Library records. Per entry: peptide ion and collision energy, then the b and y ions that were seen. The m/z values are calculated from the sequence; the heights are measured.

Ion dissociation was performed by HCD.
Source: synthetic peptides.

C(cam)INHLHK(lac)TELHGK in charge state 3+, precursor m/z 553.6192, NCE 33
147.113 | 55 y1
204.134 | 85 y2
341.193 | 48 y3
454.277 | 32 y4
583.320 | 21 y5
636.346 | 23 y10²⁺
684.367 | 100 y6
693.368 | 99 y11²⁺
884.484 | 87 y7
1021.543 | 40 y8

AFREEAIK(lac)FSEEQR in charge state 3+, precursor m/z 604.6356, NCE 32
175.119 | 28 y1
216.614 | 1 y3²⁺
281.135 | 1 y4²⁺
303.178 | 22 y2
317.153 | 2 b5²⁺
324.651 | 4 y5²⁺
352.672 | 8 b6²⁺
375.214 | 5 b3
398.185 | 6 y6²⁺
432.220 | 18 y3
498.243 | 11 y7²⁺
509.272 | 3 b8²⁺
554.785 | 1 y8²⁺
561.263 | 23 y4
582.806 | 1 b9²⁺
626.322 | 1 b10²⁺
633.299 | 11 b5
648.295 | 91 y5
704.336 | 48 b6
719.346 | 1 y11²⁺
795.363 | 100 y6
817.420 | 49 b7
870.931 | 3 y13²⁺
995.479 | 24 y7
1017.536 | 16 b8
1108.563 | 3 y8
1164.605 | 3 b9

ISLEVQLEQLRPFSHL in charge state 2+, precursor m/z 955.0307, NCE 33
201.123 | 58 b2
269.161 | 36 y2
314.207 | 17 b3
356.193 | 18 y3
443.250 | 46 b4
542.318 | 12 b5
600.314 | 40 y5
620.346 | 4 y10²⁺
670.377 | 13 b6
684.375 | 4 y11²⁺
733.909 | 5 y12²⁺
756.415 | 35 y6
783.461 | 5 b7
798.431 | 9 y13²⁺
854.973 | 8 y14²⁺
869.499 | 27 y7
898.489 | 13 y15²⁺
912.504 | 4 b8
997.558 | 48 y8
1040.562 | 5 b9
1126.600 | 93 y9
1239.684 | 90 y10
1309.747 | 31 b11
1367.743 | 100 y11
1466.811 | 47 y12
1595.854 | 20 y13
1640.901 | 9 b14

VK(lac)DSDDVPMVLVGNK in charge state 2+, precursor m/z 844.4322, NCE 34
147.113 | 26 y1
261.156 | 9 y2
300.192 | 38 b2
318.177 | 33 y3
415.219 | 19 b3
417.246 | 35 y4
530.330 | 38 y5
617.278 | 4 b5
629.398 | 13 y6
732.305 | 15 b6
831.373 | 7 b7
857.491 | 100 y8
956.560 | 14 y9
1059.466 | 5 b9
1071.587 | 10 y10
1186.614 | 9 y11
1273.646 | 17 y12
1388.673 | 39 y13

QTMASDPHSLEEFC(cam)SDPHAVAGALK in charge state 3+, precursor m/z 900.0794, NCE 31
147.113 | 69 y1
230.114 | 48 b2
260.197 | 12 y2
315.203 | 6 y7²⁺
331.234 | 5 y3
361.154 | 9 b3
383.732 | 29 y8²⁺
388.255 | 9 y4
432.191 | 17 b4
432.259 | 100 y9²⁺
459.293 | 30 y5
519.223 | 1 b5
533.288 | 14 y11²⁺
558.361 | 20 y6
629.398 | 16 y7
634.250 | 8 b6
737.319 | 12 b13²⁺
766.457 | 2 y8
863.510 | 87 y9
915.938 | 3 y17²⁺
955.394 | 3 b9
978.537 | 7 y10
984.468 | 5 y18²⁺
1032.994 | 52 y19²⁺
1065.569 | 3 y11
1090.507 | 2 y20²⁺
1134.024 | 2 y21²⁺
1169.542 | 2 y22²⁺
1197.521 | 4 b11
1225.599 | 23 y12
1235.062 | 11 y23²⁺
1372.668 | 11 y13
1501.710 | 6 y14
1630.753 | 7 y15
1830.869 | 3 y17
1835.721 | 1 b16

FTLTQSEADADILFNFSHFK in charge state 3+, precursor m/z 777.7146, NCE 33
147.113 | 5 y1
249.123 | 35 b2
294.181 | 16 y2
362.207 | 3 b3
390.195 | 1 y6²⁺
431.240 | 22 y3
463.255 | 7 b4
463.730 | 5 y7²⁺
518.272 | 26 y4
520.272 | 5 y8²⁺
576.814 | 1 y9²⁺
591.314 | 4 b5
634.327 | 1 y10²⁺
665.341 | 21 y5
669.846 | 1 y11²⁺
678.346 | 2 b6
727.359 | 2 y12²⁺
762.878 | 3 y13²⁺
779.383 | 49 y6
807.388 | 3 b7
827.399 | 2 y14²⁺
870.915 | 9 y15²⁺
878.425 | 2 b8
926.452 | 100 y7
934.944 | 3 y16²⁺
985.468 | 4 y17²⁺
993.452 | 5 b9
1039.536 | 71 y8
1042.010 | 1 y18²⁺
1064.490 | 1 b10
1152.620 | 23 y9
1179.516 | 13 b11
1267.647 | 25 y10
1292.600 | 1 b12
1338.684 | 19 y11
1453.711 | 18 y12
1524.748 | 14 y13
1653.791 | 5 y14
1740.823 | 9 y15